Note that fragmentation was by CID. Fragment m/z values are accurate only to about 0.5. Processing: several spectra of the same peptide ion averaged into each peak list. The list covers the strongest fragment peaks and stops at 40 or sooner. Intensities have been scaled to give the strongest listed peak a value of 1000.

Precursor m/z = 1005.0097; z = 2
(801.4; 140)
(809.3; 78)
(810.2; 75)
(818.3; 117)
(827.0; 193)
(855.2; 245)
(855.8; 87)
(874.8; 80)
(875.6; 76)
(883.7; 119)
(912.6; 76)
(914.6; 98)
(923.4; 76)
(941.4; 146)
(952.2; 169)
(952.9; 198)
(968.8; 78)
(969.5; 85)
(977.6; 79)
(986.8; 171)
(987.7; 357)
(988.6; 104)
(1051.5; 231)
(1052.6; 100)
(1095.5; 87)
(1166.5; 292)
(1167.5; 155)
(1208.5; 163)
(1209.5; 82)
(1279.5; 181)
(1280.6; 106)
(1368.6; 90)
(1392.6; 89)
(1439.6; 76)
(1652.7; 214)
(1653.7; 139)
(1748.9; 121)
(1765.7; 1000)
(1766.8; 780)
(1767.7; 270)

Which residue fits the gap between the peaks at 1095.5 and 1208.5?
Peak-to-peak difference 113.0; matches leucine or isoleucine (L/I), residue mass 113.1.

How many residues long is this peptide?
It contains 18 residues.

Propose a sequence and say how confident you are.
GQDSTQLLDHLC(+57.02)ANVIPK - firm

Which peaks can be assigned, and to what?
801.4 y7, 914.6 y8, 1051.5 y9, 1166.5 y10, 1279.5 y11, 1392.6 y12, 855.2 y15(2+), 912.6 y16(2+), 1095.5 b10, 1208.5 b11, 1368.6 b12, 1439.6 b13, 1652.7 b15, 827.0 b15(2+), 1765.7 b16, 941.4 b9-NH3, 1052.6 y9 iso1, 1167.5 y10 iso1, 1209.5 b11 iso1, 1280.6 y11 iso1, 1653.7 b15 iso1, 1766.8 b16 iso1

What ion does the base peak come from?
Identity of m/z 1765.7: b16 - the first 16 residues (GQDSTQLLDHLCANVI), charge 1+.

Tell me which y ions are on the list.
y7, y8, y9, y10, y11, y12, y15 and y16.

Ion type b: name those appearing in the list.
b10, b11, b12, b13, b15 and b16.

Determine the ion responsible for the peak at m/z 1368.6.
m/z 1368.6 represents b12, namely the first 12 residues (GQDSTQLLDHLC), charge 1+.